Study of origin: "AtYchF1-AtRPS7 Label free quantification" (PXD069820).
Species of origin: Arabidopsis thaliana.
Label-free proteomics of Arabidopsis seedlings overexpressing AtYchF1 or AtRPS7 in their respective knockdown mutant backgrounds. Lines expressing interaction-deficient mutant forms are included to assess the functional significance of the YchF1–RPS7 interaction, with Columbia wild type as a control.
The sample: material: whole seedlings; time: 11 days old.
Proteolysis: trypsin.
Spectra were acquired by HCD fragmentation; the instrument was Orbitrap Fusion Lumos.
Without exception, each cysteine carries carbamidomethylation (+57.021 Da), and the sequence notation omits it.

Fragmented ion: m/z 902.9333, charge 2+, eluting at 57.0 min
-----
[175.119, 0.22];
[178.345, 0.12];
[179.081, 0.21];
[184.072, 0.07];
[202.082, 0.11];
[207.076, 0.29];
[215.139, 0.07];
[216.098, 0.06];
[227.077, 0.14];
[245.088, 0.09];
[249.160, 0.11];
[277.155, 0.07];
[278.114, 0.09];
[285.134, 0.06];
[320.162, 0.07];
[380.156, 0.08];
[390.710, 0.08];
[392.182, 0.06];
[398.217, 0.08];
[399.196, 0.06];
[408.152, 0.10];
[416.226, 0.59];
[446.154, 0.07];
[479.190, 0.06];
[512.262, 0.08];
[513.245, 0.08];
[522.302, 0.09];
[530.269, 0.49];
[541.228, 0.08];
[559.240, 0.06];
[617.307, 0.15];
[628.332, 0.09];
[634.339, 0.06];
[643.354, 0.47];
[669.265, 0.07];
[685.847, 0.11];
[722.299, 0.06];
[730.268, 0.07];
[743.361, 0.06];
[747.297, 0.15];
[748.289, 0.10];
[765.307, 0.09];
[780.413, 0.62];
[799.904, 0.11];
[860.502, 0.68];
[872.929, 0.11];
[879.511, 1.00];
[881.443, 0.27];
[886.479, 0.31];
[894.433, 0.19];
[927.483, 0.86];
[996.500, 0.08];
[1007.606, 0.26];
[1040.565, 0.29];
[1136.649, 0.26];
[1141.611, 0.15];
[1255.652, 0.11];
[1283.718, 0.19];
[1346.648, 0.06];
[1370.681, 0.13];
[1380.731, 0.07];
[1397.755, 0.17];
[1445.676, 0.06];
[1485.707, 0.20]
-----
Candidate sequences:
* (carb)-YLDDNTIFHLNPSGR (high)
Monoisotopic mass: 1803.8540 Da
Precursor error: -1.1 ppm
Backbone bonds with an ion: 12 of 14
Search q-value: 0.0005
Source protein: S-adenosylmethionine synthase 3 (METK3, Q9SJL8)
Residues: 223-237
Organism: Arabidopsis thaliana
Precursor neutral mass: 1803.852 Da
Marked peaks:
y1: 175.119
a1: 179.081
b1: 207.076
TI internal: 215.139
NT internal: 216.098
FH internal: 285.134
b2: 320.162
y7 2+: 390.710
y4-H2O: 398.217
y4-NH3: 399.196
y4: 416.226
DDNT internal: 446.154
y5-H2O: 512.262
y5-NH3: 513.245
y5: 530.269
y11 2+: 628.332
y6: 643.354
y12 2+: 685.847
y13 2+: 743.361
b6-H2O: 747.297
b6: 765.307
y7: 780.413
y14 2+: 799.904
y8: 927.483
y9: 1040.565
y10: 1141.611
y11: 1255.652
y12: 1370.681
y13: 1485.707